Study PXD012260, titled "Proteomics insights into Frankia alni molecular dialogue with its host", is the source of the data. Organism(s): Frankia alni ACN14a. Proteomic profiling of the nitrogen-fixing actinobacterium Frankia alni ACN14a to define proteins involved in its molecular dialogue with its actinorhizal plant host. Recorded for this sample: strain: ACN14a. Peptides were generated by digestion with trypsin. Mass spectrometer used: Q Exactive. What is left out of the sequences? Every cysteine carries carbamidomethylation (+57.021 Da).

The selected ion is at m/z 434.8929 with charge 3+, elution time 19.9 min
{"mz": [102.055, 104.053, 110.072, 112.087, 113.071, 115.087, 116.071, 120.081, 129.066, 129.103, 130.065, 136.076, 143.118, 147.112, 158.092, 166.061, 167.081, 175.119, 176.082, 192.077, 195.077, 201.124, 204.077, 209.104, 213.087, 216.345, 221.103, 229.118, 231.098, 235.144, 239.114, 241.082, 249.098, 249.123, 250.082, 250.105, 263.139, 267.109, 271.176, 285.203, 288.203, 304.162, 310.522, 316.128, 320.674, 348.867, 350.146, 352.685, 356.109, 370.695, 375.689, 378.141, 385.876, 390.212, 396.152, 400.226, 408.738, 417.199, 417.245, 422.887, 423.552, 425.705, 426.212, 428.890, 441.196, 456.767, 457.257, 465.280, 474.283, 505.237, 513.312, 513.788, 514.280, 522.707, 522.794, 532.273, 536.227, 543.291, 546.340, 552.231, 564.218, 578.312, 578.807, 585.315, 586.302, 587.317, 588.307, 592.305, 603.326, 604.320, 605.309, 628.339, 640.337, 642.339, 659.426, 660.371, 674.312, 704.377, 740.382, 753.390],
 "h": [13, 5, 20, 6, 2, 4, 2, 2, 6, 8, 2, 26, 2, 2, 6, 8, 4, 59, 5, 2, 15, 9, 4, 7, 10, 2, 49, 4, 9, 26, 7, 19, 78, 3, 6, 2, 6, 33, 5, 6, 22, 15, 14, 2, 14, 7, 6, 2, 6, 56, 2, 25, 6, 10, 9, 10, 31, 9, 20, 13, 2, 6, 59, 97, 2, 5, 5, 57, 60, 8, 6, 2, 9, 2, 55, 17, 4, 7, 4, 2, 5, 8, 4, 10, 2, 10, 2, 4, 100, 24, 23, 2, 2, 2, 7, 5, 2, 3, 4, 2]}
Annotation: a1+ at 102.055, imm. R-NH3 at 112.087, y1-NH3+ at 158.092, y1+ at 175.119, a2+ at 231.098, b2-H2O+ at 241.082, y2+ at 304.162, y7+++ at 310.522, y8+++ at 348.867, b3-H2O+ at 356.109, y6++ at 408.738, y3+ at 417.245, prec-H2O+++ at 428.890, y7-NH3++ at 456.767, y7++ at 465.280, int(DIRK) at 513.312, y8-H2O++ at 513.788, y8-NH3++ at 514.280, y8++ at 522.794, y4+ at 532.273, y9-H2O++ at 578.312, y9-NH3++ at 578.807, y9++ at 587.317, y5+ at 660.371, b6-H2O+ at 753.390
Peptide: EEDIRKDIER
Assignment confidence: very strong
Other contenders: -
Modifications: none
Mass error: -0.5 ppm
Taxon: Frankia alni
Neutral mass: 1301.657 Da
Order not fixed by the main ion series: none